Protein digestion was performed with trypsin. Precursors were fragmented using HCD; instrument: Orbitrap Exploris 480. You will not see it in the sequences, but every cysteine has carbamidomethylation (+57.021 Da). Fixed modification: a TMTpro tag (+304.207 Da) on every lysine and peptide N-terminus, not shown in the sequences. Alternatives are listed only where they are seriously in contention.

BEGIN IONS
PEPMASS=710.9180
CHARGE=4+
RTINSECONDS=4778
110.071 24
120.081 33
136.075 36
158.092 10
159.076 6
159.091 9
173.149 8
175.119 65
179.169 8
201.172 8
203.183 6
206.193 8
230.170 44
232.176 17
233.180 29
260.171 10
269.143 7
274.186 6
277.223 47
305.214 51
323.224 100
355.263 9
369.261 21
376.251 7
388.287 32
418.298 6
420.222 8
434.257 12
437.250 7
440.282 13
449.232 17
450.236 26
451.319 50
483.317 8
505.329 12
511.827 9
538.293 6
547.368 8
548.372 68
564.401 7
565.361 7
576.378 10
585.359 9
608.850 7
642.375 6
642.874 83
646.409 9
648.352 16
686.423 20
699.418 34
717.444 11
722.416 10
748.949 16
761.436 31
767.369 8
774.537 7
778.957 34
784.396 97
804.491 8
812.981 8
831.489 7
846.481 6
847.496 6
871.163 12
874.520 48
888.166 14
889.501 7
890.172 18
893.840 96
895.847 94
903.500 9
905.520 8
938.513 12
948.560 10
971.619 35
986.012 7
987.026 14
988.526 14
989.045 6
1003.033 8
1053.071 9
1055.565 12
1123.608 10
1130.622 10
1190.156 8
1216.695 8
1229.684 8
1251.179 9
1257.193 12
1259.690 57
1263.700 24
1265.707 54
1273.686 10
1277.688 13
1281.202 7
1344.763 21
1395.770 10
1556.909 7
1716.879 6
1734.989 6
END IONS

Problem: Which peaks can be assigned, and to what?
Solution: 175.119 (y1 +R); 274.186 (y2 +V); 437.250 (y3 +Y); 784.396 (y6 +PSY); 1216.695 (y7 +K); 608.850 (y7++); 1344.763 (y8 +Q); 722.416 (y9++ +V); 1556.909 (y10 +L); 778.957 (y10++); 938.513 (y13++ +GFD); 1003.033 (y14++ +E); 369.261 (b1++ +K); 483.317 (b3++ +VE); 511.827 (b4++ +G); 585.359 (b5++ +F); 642.874 (b6++ +D); 699.418 (b7++ +L); 748.949 (b8++ +V); 812.981 (b9++ +Q); 686.423 (b10+++ +K); 158.092 (y1-NH3); 420.222 (y3-NH3); 767.369 (y6-NH3); 120.081 (F immonium); 136.075 (Y immonium); 305.214 (cleaved tag)

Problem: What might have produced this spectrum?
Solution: KVEGFDLVQKPSYYVR
Reliability: very strong, 99%

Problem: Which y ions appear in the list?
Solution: y1, y2, y3, y6, y7, y8, y9, y10, y13 and y14.

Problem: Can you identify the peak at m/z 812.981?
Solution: m/z 812.981 is assigned as b9++, that is, the first 9 residues (KVEGFDLVQ), charge 2+.

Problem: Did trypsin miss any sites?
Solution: Yes, 1; the enzyme did not cut after K1.

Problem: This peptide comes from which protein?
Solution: Perilipin-2 (PLIN2, Q99541), residues 204 to 219.